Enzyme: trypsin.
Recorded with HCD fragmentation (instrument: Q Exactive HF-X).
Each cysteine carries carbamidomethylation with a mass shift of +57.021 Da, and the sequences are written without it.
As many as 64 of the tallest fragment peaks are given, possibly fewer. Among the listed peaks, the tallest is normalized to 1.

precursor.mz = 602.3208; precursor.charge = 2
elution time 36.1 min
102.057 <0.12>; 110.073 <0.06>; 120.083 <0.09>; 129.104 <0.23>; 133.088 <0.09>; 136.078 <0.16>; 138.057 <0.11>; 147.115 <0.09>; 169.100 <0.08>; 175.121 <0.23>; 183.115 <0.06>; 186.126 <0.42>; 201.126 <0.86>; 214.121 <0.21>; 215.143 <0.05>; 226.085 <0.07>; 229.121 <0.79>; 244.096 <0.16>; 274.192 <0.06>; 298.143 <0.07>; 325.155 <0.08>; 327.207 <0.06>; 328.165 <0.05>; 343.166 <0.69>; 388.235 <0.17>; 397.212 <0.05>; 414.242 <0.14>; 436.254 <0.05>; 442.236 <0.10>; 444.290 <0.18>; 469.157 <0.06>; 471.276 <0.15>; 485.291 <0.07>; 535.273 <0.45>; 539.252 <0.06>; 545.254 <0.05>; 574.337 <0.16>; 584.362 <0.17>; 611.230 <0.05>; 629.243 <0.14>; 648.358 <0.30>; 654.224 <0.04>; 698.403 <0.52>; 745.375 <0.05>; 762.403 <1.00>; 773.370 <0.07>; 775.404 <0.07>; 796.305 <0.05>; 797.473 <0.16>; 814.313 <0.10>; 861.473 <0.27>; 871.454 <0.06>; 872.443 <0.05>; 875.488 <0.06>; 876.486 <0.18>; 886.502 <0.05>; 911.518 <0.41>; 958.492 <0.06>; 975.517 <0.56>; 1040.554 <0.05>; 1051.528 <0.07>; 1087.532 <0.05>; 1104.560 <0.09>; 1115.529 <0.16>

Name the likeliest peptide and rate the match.
* VENVNIM[Oxidation]NVR (99%)

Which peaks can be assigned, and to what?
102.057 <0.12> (Imm-E); 110.073 <0.06> (none); 120.083 <0.09> (none); 129.104 <0.23> (none); 133.088 <0.09> (none); 136.078 <0.16> (none); 138.057 <0.11> (none); 147.115 <0.09> (none); 169.100 <0.08> (none); 175.121 <0.23> (y1); 183.115 <0.06> (none); 186.126 <0.42> (int NV-28); 201.126 <0.86> (a2); 214.121 <0.21> (int NV); 215.143 <0.05> (none); 226.085 <0.07> (int EN-18); 229.121 <0.79> (b2); 244.096 <0.16> (int EN); 274.192 <0.06> (y2); 298.143 <0.07> (none); 325.155 <0.08> (b3-18); 327.207 <0.06> (int VNI); 328.165 <0.05> (int NVN); 343.166 <0.69> (b3); 388.235 <0.17> (y3); 397.212 <0.05> (none); 414.242 <0.14> (a4); 436.254 <0.05> (none); 442.236 <0.10> (b4); 444.290 <0.18> (none); 469.157 <0.06> (none); 471.276 <0.15> (y4-64); 485.291 <0.07> (none); 535.273 <0.45> (y4); 539.252 <0.06> (b5-17); 545.254 <0.05> (none); 574.337 <0.16> (none); 584.362 <0.17> (y5-64); 611.230 <0.05> (none); 629.243 <0.14> (none); 648.358 <0.30> (y5); 654.224 <0.04> (none); 698.403 <0.52> (y6-64); 745.375 <0.05> (y6-17); 762.403 <1.00> (y6); 773.370 <0.07> (none); 775.404 <0.07> (none); 796.305 <0.05> (none); 797.473 <0.16> (y7-64); 814.313 <0.10> (none); 861.473 <0.27> (y7); 871.454 <0.06> (none); 872.443 <0.05> (none); 875.488 <0.06> (none); 876.486 <0.18> (none); 886.502 <0.05> (none); 911.518 <0.41> (y8-64); 958.492 <0.06> (y8-17); 975.517 <0.56> (y8); 1040.554 <0.05> (none); 1051.528 <0.07> (none); 1087.532 <0.05> (y9-17); 1104.560 <0.09> (y9); 1115.529 <0.16> (none)

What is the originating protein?
Large ribosomal subunit protein uL23 (rplW, A0A2R7ZU71, Carnobacterium divergens), residues 50 to 59.

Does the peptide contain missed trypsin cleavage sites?
No missed cleavages.